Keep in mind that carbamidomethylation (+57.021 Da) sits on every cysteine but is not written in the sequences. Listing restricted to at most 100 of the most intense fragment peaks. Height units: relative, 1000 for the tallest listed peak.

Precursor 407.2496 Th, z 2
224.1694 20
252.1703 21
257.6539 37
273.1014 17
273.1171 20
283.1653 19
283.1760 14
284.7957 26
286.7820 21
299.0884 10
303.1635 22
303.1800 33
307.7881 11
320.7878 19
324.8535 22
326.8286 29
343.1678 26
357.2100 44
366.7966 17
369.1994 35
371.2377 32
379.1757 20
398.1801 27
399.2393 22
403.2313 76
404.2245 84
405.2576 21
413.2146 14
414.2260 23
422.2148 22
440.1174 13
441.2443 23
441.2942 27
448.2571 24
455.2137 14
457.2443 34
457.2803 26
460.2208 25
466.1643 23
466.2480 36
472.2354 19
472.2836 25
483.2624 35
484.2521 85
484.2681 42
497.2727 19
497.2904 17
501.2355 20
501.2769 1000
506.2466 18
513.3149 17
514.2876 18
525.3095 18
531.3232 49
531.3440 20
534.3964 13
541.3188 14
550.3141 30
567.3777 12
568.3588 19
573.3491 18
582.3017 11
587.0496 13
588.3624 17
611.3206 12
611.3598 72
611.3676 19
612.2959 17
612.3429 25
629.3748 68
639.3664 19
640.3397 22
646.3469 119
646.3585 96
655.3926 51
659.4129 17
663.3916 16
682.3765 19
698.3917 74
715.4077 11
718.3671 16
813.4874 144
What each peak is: 303.18 y3 +GAR | 404.22 y4 +T | 501.28 y5 +P | 629.37 y6 +K | 483.26 y5-18 | 484.25 y5-17 | 611.36 y6-18 | 612.34 y6-17
ID: ALKPTGAR
Conf.: confident
Chemical formula: C35H64N12O10
Bonds covered: 4 of 7
Source protein: 2,3-bisphosphoglycerate-dependent phosphoglycerate mutase (gpmA, B8GYN6)
Observed mass: 812.485 Da
Peptide ends: one end was not made by the enzyme

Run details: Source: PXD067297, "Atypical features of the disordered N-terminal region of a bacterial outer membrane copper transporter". The sample was taken from Caulobacter vibrioides NA1000. Digestion protease: trypsin. Note that the instrument was timsTOF Pro.